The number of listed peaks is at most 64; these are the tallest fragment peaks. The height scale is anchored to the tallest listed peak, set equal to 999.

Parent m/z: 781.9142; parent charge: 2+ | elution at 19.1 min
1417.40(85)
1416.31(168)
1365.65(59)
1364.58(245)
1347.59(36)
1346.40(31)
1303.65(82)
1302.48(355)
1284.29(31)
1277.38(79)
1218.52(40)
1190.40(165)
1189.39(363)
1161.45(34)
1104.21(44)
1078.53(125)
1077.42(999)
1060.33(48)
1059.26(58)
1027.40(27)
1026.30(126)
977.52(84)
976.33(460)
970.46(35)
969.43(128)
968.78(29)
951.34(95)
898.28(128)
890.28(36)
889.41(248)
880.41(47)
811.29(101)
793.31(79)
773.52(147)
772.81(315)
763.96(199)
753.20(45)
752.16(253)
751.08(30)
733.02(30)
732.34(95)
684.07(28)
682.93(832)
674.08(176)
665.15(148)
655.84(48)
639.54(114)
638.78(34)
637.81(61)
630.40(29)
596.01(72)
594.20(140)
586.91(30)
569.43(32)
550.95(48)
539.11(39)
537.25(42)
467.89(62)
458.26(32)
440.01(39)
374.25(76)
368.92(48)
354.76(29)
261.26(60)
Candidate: VVSSITSHSAGYLNK
How sure: confident, 99%
Modified residues: none | Precursor error: +2.4 ppm | Share of listed intensity explained: 80% | Bonds covered: 13 of 14 | Species: Trichococcus patagoniensis | Measured neutral mass: 1561.814 Da
Fragment matches: 1077.42 is y10, 682.93 is y13(2+), 976.33 is y9, 1189.39 is b12, 1302.48 is b13, 772.81 is precursor-H2O(2+), 752.16 is y7, 889.41 is y8, 1364.58 is y13, 1190.40 is y11, 665.15 is y6, 773.52 is precursor-NH3(2+), 594.20 is y5, 969.43 is b10, 898.28 is b9, 1026.30 is b11, 1078.53 is y10 isotope, 639.54 is y12(2+), 811.29 is b8, 732.34 is y14(2+), 951.34 is b10-H2O, 977.52 is y9 isotope, 1303.65 is b13 isotope, 1277.38 is y12, 793.31 is b8-H2O, 1365.65 is y13 isotope, 1059.26 is y10-H2O, 880.41 is b9-H2O, 753.20 is y7 isotope, 537.25 is y4, 539.11 is y10(2+), 890.28 is y8 isotope, 970.46 is b10 isotope, 1161.45 is a12, 458.26 is a5, 1346.40 is y13-H2O, 1027.40 is b11 isotope

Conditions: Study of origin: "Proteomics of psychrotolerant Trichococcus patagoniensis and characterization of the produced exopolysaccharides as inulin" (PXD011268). Sampled organism(s): Trichococcus patagoniensis. Experimental condition: strain: DSM 18806T; material: cells; treatment: growth at 30 °C; extract: French press lysate, in-gel tryptic digest; fraction: gel slice a. Peptides were produced with trypsin as the protease. Acquisition details: instrument LTQ Orbitrap, fragmentation CID. The fragment scans are low resolution (about ±0.5 m/z).